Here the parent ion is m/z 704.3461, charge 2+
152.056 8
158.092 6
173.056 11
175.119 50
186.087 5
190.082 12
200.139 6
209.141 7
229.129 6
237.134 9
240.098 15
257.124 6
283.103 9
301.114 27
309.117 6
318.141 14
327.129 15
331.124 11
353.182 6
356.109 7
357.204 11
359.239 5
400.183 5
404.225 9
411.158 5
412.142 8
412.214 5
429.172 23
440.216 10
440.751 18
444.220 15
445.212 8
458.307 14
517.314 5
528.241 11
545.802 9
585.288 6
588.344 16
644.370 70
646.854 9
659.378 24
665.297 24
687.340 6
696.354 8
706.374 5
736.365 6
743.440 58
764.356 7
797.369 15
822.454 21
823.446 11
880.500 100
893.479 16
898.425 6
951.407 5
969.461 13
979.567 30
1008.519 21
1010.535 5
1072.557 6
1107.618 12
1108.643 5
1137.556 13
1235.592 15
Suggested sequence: AAQEDAYAALQTR
Certainty: confident, 99%
Calculated mass: 1406.6790 Da | Mass error: -1.0 ppm | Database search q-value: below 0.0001 | Protein match: Thioredoxin (Rmet_2636, Q1LK13) | Residues: 174-186 | Precursor neutral mass: 1406.678 Da
Peak identities:
m/z 158.09: y1-NH3
m/z 175.12: y1
m/z 400.18: b4
m/z 404.23: y3
m/z 517.31: y4
m/z 588.34: y5
m/z 659.38: y6
m/z 822.45: y7
m/z 893.48: y8
m/z 1008.52: y9
m/z 1137.56: y10

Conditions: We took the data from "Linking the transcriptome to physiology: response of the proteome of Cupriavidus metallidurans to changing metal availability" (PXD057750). Sample from Cupriavidus metallidurans CH34. Recorded for this sample: medium: Tris-buffered mineral salt medium with sodium gluconate. The digestion used trypsin. Mass spectrometer Orbitrap Exploris 480, fragmentation HCD.